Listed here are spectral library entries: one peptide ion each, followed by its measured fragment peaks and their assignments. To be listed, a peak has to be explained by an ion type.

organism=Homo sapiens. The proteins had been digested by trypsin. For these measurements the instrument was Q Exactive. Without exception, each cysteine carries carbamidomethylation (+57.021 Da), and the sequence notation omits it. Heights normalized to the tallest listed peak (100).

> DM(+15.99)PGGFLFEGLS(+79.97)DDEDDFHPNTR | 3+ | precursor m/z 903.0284
487.269/89 <y4>; 624.324/21 <y5>; 715.285/4 <y12-H3PO4 2+>
771.397/19 <y6>; 800.335/27 <y14-H3PO4 2+>; 864.861/16 <y15-H3PO4 2+>
886.420/15 <y7>; 938.391/33 <y16-H3PO4 2+>; 994.936/14 <y17-H3PO4 2+>
1001.450/5 <y8>; 1125.501/12 <y20-H3PO4 2+>; 1130.476/10 <y9>
1174.020/100 <y21-H3PO4 2+>; 1429.567/16 <y12-H3PO4>; 1599.669/32 <y14-H3PO4>
Estimated probability: 99%

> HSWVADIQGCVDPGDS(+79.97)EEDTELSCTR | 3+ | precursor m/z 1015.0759
411.180/5 <b3>; 436.199/9 <y3>; 510.244/10 <b4>
523.226/26 <y4>; 581.284/10 <b5>; 636.318/20 <y5>
678.297/5 <b6-H2O>; 696.308/26 <b6>; 765.349/14 <y6>
789.321/91 <y14-H3PO4 2+>; 791.386/4 <b7-H2O>; 809.400/24 <b7>
829.308/6 <y14-H2O 2+>; 838.308/60 <y14 2+>; 866.407/25 <y7>
937.452/23 <b8>; 981.429/28 <y8>; 994.480/5 <b9>
1110.473/33 <y9>; 1154.498/8 <b10>; 1239.521/15 <y10>
1253.572/21 <b11>; 1308.547/17 <y11-H3PO4>; 1368.598/100 <b12>
1480.596/9 <y13-H3PO4>; 1577.629/80 <y14-H3PO4>; 1675.600/15 <y14>
Estimated probability: 99%